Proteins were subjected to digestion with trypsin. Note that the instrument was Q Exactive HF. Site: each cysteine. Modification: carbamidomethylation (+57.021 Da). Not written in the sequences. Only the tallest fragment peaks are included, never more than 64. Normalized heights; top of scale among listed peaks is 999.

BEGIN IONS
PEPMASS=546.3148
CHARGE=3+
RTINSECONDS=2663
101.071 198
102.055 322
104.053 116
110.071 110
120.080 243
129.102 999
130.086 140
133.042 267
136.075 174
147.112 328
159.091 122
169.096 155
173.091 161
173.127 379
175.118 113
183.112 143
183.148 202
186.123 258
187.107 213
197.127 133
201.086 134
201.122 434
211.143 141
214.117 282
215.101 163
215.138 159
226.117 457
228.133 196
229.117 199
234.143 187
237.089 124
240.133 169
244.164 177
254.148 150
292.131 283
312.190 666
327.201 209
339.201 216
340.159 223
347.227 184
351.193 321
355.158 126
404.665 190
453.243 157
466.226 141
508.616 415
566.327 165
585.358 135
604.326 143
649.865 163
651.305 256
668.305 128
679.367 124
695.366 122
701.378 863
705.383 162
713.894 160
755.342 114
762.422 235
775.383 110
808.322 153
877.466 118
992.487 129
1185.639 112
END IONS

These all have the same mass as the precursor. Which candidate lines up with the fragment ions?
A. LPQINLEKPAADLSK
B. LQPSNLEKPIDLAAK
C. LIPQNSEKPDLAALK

Choice A (LPQINLEKPAADLSK).

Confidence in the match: 0.99
What each peak is: immonium Q 101.071, immonium E 102.055, y1-H2O 129.102, y1-NH3 130.086, y1 147.112, a2 183.148, b2 211.143, y2 234.143, PAA internal 240.133, b3 339.201, y3 347.227, y7^2 351.193, PAAD internal 355.158, PQIN internal 453.243, y14^3 508.616, b5 566.327, y6 604.326, y12^2 649.865, PQINLE internal 695.366, y7 701.378, y13-NH3^2 705.383, y13^2 713.894, y14^2 762.422, y11 1185.639